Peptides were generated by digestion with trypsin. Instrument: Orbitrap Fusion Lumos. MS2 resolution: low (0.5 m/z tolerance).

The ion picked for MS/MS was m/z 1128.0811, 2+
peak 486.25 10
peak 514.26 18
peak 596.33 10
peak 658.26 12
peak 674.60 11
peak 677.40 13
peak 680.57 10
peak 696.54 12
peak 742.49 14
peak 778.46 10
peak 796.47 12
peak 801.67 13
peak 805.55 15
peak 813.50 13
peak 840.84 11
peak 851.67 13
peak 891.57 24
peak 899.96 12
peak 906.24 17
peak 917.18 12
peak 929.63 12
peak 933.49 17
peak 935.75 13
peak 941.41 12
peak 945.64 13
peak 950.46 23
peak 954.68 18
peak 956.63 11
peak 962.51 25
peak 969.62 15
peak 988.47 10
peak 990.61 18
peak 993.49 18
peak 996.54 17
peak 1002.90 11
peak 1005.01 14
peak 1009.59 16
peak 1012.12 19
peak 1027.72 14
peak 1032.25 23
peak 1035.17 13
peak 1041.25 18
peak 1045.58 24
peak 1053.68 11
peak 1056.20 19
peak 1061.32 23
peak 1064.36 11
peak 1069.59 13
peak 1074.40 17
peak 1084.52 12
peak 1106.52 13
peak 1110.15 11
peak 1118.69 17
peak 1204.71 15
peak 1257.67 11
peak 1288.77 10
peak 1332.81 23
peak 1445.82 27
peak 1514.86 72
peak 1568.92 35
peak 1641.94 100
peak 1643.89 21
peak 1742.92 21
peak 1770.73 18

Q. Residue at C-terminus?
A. R (arginine).

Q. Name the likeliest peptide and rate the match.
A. GAPSTAEPVLQELAVDYELPR
P(correct): 0.99

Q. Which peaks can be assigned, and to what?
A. 514.26 [y4], 596.33 [b7-H2O], 677.40 [y5], 891.57 [y7], 962.51 [y8], 1064.36 [y19++], 1204.71 [y10], 1332.81 [y11], 1445.82 [y12], 1641.94 [y14], 1770.73 [y15]

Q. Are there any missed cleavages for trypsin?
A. None.

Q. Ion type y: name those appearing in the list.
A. y4, y5, y7, y8, y10, y11, y12, y14, y15 and y19.

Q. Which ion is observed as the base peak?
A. The identity of the m/z 1641.94 peak is y14: the last 14 residues (PVLQELAVDYELPR), charge 1+.

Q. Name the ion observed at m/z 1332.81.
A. The ion y11 accounts for m/z 1332.81: the last 11 residues (QELAVDYELPR), charge 1+.